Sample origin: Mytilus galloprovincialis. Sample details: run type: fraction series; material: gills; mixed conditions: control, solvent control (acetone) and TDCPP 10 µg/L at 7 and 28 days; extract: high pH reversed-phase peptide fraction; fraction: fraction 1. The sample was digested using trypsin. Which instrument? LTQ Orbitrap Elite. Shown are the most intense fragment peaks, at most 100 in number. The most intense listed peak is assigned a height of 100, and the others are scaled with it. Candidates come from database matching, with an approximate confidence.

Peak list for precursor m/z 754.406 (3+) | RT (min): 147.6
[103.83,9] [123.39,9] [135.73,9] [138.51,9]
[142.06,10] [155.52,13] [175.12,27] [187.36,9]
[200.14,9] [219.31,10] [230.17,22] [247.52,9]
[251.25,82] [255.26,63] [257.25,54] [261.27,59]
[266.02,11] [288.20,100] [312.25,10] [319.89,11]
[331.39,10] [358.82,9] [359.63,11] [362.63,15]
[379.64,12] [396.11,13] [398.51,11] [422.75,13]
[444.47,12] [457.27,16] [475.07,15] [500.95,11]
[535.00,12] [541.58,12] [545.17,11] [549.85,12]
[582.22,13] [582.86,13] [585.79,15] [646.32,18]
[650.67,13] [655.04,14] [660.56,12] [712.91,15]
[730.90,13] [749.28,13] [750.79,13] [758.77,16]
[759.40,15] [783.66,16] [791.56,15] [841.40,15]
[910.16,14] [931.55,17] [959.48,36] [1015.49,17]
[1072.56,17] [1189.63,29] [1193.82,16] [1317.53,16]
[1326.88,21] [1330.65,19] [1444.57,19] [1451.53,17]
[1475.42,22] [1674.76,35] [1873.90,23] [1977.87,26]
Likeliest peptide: [TMT6plex]-K[TMT6plex]NTEEEIAELENDIR, probability 0.99
Modifications: a TMT 6/10/11-plex tag on the N-terminus and a TMT 6/10/11-plex tag on K1; Calculated mass: 2260.1953 Da; Share of listed intensity explained: 27%; Cleavages seen: 8 of 14; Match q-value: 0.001; Protein: Tektin (MGAL_10B039022, A0A8B6CY60); Observed mass: 2260.196 Da; Residues whose order the peaks leave open: N2-E4, A8-E9, E11-D13
Interpreted peaks: 288.20 is y2 | 959.48 is y8 | 1674.76 is y14 | 1189.63 is b6 | 175.12 is y1 | 230.17 is whole tag | 1330.65 is y11 | 646.32 is y5 | 931.55 is b4 | 1072.56 is y9 | 457.27 is b4-H2O++ | 759.40 is y6